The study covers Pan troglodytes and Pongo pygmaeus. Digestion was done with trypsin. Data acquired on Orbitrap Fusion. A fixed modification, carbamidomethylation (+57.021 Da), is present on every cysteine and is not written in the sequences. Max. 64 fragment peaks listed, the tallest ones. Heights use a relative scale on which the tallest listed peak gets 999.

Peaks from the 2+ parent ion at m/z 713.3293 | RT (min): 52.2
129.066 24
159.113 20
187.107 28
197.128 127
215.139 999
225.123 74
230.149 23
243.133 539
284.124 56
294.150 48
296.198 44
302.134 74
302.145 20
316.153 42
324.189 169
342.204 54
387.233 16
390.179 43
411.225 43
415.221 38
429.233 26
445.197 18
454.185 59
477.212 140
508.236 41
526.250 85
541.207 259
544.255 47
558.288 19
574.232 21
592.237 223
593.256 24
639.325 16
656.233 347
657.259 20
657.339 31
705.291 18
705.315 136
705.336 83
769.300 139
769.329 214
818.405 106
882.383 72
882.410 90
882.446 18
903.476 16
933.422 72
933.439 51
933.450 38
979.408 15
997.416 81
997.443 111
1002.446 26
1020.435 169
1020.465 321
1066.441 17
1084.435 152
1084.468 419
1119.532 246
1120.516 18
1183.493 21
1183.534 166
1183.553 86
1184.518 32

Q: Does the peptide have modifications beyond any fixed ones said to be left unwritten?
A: Yes, oxidation on M11.

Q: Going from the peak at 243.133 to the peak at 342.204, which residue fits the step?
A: It works out to 99.071, which fits valine (V) (residue mass 99.068).

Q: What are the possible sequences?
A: EIVSDLIDSCM[+15.9949]K - 0.99

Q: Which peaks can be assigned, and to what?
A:
  215.139 a2
  243.133 b2
  1084.468 y9
  656.233 y5
  1020.465 y9-64
  541.207 y4
  1119.532 y10-64
  592.237 y5-64
  769.329 y6
  324.189 b3-18
  1183.534 y10
  477.212 y4-64
  997.443 y8
  818.405 y7-64
  882.410 y7
  526.250 b5-18
  302.134 int VSD
  225.123 b2-18
  454.185 y3
  284.124 int VSD-18
  342.204 b3
  933.439 y8-64
  294.150 y2
  544.255 b5
  390.179 y3-64
  411.225 b4-18
  316.153 int SDL
  415.221 int IVSD
  657.339 b6
  187.107 int VS
  429.233 b4
  230.149 y2-64
  159.113 int VS-28
  1066.441 y9-18
  639.325 b6-18
  979.408 y8-18